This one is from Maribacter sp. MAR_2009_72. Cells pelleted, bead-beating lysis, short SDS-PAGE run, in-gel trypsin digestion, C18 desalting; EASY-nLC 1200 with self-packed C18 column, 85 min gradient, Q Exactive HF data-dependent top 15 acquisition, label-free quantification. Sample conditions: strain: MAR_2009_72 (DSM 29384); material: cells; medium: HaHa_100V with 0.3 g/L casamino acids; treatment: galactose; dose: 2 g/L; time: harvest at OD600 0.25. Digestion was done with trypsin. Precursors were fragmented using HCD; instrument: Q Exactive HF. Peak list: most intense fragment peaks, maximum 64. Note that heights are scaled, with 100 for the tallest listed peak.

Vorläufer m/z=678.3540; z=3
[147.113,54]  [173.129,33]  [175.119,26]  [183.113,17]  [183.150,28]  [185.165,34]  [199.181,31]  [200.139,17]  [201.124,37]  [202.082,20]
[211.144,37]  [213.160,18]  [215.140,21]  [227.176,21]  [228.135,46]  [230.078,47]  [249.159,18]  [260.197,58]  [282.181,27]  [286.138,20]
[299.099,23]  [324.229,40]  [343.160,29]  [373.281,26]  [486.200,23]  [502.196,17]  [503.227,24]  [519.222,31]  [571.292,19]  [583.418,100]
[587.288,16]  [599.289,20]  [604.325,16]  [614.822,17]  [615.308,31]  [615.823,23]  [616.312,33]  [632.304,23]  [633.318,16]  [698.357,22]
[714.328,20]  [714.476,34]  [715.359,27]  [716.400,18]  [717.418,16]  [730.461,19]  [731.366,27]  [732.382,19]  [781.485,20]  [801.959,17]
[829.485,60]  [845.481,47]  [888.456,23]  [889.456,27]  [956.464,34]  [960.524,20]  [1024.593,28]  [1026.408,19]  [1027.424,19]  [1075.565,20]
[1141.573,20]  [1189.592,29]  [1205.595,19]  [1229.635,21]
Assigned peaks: y1 = 147.113; y2 = 260.197; y3 = 373.281; y5 = 583.418; y7 = 829.485; y8 = 960.524; y10 = 1189.592; y15++ = 888.456; b2 = 201.124; b5 = 519.222; b6 = 632.304; b2-H2O = 183.113; b5-NH3 = 502.196; a2 = 173.129; int. PLI = 324.229; int. IND = 343.160
Sequence: LSGM[+15.9949]NLVINDMDMPLIIK
P(correct): 0.85
Alternative assignments: LSGMNLVINDMDM[+15.9949]PLIIK (0.10)
Formula: C88H153N21O27S3
Intensity explained: 34%
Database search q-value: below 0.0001
Precursor neutral mass: 2032.040 Da
Residues the ladder does not order: L1-S2, M4-N5, V7-I8, N9-D10, D12-M13, P14-L15